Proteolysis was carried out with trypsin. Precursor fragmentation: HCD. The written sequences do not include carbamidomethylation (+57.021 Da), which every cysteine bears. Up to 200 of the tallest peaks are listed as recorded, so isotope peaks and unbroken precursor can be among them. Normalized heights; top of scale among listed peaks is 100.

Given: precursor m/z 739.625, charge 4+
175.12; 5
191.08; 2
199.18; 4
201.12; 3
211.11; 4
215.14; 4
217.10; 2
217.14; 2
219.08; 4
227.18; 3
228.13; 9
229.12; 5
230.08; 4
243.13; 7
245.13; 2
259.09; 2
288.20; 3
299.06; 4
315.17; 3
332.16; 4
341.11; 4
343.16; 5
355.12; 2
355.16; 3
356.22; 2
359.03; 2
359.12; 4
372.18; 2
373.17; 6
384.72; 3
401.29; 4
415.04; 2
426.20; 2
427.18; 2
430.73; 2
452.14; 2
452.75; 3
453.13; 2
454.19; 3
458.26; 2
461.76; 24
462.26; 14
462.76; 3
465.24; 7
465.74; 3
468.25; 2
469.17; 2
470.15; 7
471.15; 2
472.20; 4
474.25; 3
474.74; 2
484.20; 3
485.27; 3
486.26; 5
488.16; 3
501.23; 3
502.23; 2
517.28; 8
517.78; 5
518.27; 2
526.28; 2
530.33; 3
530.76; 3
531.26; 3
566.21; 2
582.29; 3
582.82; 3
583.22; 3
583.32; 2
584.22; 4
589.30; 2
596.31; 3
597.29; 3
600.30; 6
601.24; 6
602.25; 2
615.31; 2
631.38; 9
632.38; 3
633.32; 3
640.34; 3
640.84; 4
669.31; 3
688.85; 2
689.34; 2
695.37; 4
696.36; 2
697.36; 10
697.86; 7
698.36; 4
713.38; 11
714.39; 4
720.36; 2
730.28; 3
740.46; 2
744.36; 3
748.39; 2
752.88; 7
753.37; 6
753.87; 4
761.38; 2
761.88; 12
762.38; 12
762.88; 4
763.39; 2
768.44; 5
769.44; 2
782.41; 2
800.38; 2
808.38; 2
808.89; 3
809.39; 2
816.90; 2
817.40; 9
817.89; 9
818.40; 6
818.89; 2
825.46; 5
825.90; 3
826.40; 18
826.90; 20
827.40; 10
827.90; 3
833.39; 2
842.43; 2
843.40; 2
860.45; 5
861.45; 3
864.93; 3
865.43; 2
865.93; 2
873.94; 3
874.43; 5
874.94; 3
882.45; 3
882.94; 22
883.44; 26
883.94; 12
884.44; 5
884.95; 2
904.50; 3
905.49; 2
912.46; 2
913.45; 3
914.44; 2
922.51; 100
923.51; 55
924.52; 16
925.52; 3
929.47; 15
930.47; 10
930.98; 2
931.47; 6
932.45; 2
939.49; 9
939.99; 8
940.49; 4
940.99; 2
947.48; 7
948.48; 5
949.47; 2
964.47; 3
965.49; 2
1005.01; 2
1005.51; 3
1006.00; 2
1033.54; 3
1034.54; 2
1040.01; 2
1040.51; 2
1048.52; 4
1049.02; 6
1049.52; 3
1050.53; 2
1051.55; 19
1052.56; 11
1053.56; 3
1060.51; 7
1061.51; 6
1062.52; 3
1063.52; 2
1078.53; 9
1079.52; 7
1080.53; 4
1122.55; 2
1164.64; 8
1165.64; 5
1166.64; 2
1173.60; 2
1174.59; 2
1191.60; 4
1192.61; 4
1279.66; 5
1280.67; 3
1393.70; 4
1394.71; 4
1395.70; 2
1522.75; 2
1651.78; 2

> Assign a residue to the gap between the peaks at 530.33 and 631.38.
Between the peaks lies a gap of 101.05, matching threonine (T), for which the residue mass is 101.05.

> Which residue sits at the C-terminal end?
Arginine, R.

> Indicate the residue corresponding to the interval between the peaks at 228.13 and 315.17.
The separation is 87.04, consistent with serine (S) at residue mass 87.03.

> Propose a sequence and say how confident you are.
VQSGLDLFSMLLEQ(deam)NDLEPGHTELLR
Reliability: 85%
Also possible: VQSGLDLFSMLLEQN(deam)DLEPGHTELLR, probability 10%
The site of the modification is ambiguous.

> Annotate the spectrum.
| m/z | ion |
|---|---|
| 175.12 | y1 |
| 288.20 | y2 |
| 401.29 | y3 |
| 530.33 | y4 |
| 631.38 | y5 |
| 768.44 | y6 |
| 384.72 | y6^2 |
| 825.46 | y7 |
| 922.51 | y8 |
| 461.76 | y8^2 |
| 1051.55 | y9 |
| 526.28 | y9^2 |
| 1164.64 | y10 |
| 582.82 | y10^2 |
| 1279.66 | y11 |
| 640.34 | y11^2 |
| 1393.70 | y12 |
| 697.36 | y12^2 |
| 465.24 | y12^3 |
| 1522.75 | y13 |
| 761.88 | y13^2 |
| 1651.78 | y14 |
| 826.40 | y14^2 |
| 882.94 | y15^2 |
| 939.49 | y16^2 |
| 1005.01 | y17^2 |
| 1048.52 | y18^2 |
| 228.13 | b2 |
| 315.17 | b3 |
| 485.27 | b5 |
| 600.30 | b6 |
| 713.38 | b7 |
| 860.45 | b8 |
| 947.48 | b9 |
| 1078.53 | b10 |
| 1191.60 | b11 |
| 904.50 | y8-18 |
| 452.75 | y8-18^2 |
| 1033.54 | y9-18 |
| 517.28 | y9-18^2 |
| 688.85 | y12-17^2 |
| 752.88 | y13-18^2 |
| 817.40 | y14-18^2 |
| 873.94 | y15-18^2 |
| 874.43 | y15-17^2 |
| 1040.01 | y18-17^2 |
| 211.11 | b2-17 |
| 355.16 | b4-17 |
| 468.25 | b5-17 |
| 582.29 | b6-18 |
| 695.37 | b7-18 |
| 842.43 | b8-18 |
| 929.47 | b9-18 |
| 1060.51 | b10-18 |
| 1173.60 | b11-18 |
| 1174.59 | b11-17 |
| 1050.53 | a10 |
| 191.08 | int(SM-28) |
| 199.18 | int(LL-28) |
| 201.12 | int(LD-28) |
| 215.14 | int(LE-28) |
| 217.14 | int(ML-28) |
| 219.08 | int(SM) |
| 227.18 | int(LL) |
| 229.12 | int(LD) |
| 230.08 | int(ND) |
| 243.13 | int(LE) |
| 245.13 | int(ML) |
| 259.09 | int(EQ(deam)) |
| 332.16 | int(SML) |
| 343.16 | int(NDL) |
| 356.22 | int(LLE) |
| 359.12 | int(Q(deam)ND) |
| 372.18 | int(LEQ(deam)) |
| 373.17 | int(SGLD) |
| 472.20 | int(Q(deam)NDL) |
| 488.16 | int(EQ(deam)ND) |
| 462.26 | y8^2 iso1 |
| 462.76 | y8^2 iso2 |
| 517.78 | y9-18^2 iso1 |
| 632.38 | y5 iso1 |
| 640.84 | y11^2 iso1 |
| 689.34 | y12-17^2 iso1 |
| 697.86 | y12^2 iso1 |
| 698.36 | y12^2 iso2 |
| 714.39 | b7 iso1 |
| 753.37 | y13-18^2 iso1 |
| 753.87 | y13-18^2 iso2 |
| 762.38 | y13^2 iso1 |
| 762.88 | y13^2 iso2 |
| 763.39 | y13^2 iso3 |
| 769.44 | y6 iso1 |
| 817.89 | y14-18^2 iso1 |
| 818.40 | y14-18^2 iso2 |
| 818.89 | y14-18^2 iso3 |
| 826.90 | y14^2 iso1 |
| 827.40 | y14^2 iso2 |
| 827.90 | y14^2 iso3 |
| 861.45 | b8 iso1 |
| 874.94 | y15-17^2 iso1 |
| 883.44 | y15^2 iso1 |
| 883.94 | y15^2 iso2 |
| 884.44 | y15^2 iso3 |
| 923.51 | y8 iso1 |
| 924.52 | y8 iso2 |
| 925.52 | y8 iso3 |
| 930.47 | b9-18 iso1 |
| 931.47 | b9-18 iso2 |
| 939.99 | y16^2 iso1 |
| 940.49 | y16^2 iso2 |
| 940.99 | y16^2 iso3 |
| 948.48 | b9 iso1 |
| 1005.51 | y17^2 iso1 |
| 1006.00 | y17^2 iso2 |
| 1034.54 | y9-18 iso1 |
| 1040.51 | y18-17^2 iso1 |
| 1049.02 | y18^2 iso1 |
| 1049.52 | y18^2 iso2 |
| 1052.56 | y9 iso1 |
| 1053.56 | y9 iso2 |
| 1061.51 | b10-18 iso1 |
| 1062.52 | b10-18 iso2 |
| 1063.52 | b10-18 iso3 |
| 1079.52 | b10 iso1 |
| 1080.53 | b10 iso2 |
| 1165.64 | y10 iso1 |
| 1166.64 | y10 iso2 |
| 1280.67 | y11 iso1 |
| 1394.71 | y12 iso1 |
| 1395.70 | y12 iso2 |

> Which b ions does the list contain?
b2, b3, b5, b6, b7, b8, b9, b10 and b11.